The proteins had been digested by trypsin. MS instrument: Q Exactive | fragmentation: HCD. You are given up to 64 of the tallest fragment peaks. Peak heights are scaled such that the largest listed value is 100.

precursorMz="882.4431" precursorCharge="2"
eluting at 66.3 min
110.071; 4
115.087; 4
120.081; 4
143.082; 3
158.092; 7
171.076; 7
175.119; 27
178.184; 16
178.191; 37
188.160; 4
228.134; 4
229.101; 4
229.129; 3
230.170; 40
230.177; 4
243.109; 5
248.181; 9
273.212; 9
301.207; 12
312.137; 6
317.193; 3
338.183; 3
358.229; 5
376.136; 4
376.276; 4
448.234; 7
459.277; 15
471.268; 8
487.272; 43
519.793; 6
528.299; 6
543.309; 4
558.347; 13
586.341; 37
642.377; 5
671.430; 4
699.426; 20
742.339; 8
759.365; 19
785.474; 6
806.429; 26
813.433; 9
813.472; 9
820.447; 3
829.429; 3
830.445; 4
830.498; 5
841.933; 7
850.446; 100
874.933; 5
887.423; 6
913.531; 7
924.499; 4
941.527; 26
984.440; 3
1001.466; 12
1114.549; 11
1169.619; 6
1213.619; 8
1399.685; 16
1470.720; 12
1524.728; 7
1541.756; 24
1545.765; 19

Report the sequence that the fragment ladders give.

The neutral mass calculated from the precursor m/z 882.4431 and charge 2+ is 1762.872 Da.

y series, read from the C-terminus, starting from water plus a proton (19.018):
y1 175.119: +156.101 = R
y3 317.193: +142.074 = tentatively A + A
y4 448.234: +131.041 = M
What is left from the last y ion to MH+: 1315.64 = residues left unassigned

b series, reading in from the N-terminus, initial value a proton (1.007):
b1 301.207: +300.200 = A with the terminal +229.16
b2 358.229: +57.022 = G
b3 487.272: +129.043 = E
b4 586.341: +99.069 = V
b5 699.426: +113.085 = L/I
b6 813.472: +114.046 = N
b7 941.527: +128.055 = Q
b9 1169.619: +228.092 = maybe D + L/I, or E + V, or M + P, or N + N; order not shown

Across the two ladders, b 1169.619 to the complement of y 448.234: 147.03 = M(+15.99)

That gives [TMT6plex]-AGEVLNQ[gap 228.092]M[Oxidation]M[gap 142.074]R; these steps do not settle the rest. L = Leu or Ile.

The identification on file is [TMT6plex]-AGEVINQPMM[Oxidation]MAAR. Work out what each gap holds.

The gap of 228.092 is PM, calculated 228.093.
The gap of 142.074 is AA, calculated 142.074.
Total: 1762.873 Da calculated, 1762.872 Da from the precursor.

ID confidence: good
Other candidates: [TMT6plex]-AGEVINQPM[Oxidation]MMAAR - speculative; [TMT6plex]-AGEVINQPMMM[Oxidation]AAR - speculative
Peak annotations, taking the likeliest candidate: 850.446 p-CH4SO^2, 487.272 b3, 230.170 whole tag, 586.341 b4, 175.119 y1, 941.527 b7, 699.426 b5, 759.365 y7-CH4SO, 1399.685 y13-CH4SO, 459.277 a3, 558.347 a4, 1001.466 y9-CH4SO, 301.207 b1, 1114.549 y10-CH4SO, 813.472 b6, 273.212 a1, 1213.619 y11-CH4SO, 913.531 a7, 448.234 y4, 158.092 y1-NH3, 887.423 y8-CH4SO, 785.474 a6, 1169.619 b9, 358.229 b2, 376.136 int. PMM[Oxidation], 671.430 a5, 924.499 b7-NH3, 229.129 y2-NH3, 317.193 y3